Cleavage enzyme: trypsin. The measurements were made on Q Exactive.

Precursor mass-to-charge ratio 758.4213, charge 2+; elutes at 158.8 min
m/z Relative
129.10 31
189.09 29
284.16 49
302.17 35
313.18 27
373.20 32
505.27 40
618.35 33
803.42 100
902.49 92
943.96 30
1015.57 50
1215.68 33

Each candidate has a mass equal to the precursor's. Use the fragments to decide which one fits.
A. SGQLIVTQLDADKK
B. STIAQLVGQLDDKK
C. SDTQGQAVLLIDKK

B

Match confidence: high, 99%
Ion assignments:
129.10  y1-H2O
189.09  b2
284.16  b3-H2O
302.17  b3
313.18  internal IAQ
373.20  b4
505.27  y4
618.35  y5
803.42  y7
902.49  y8
1015.57  y9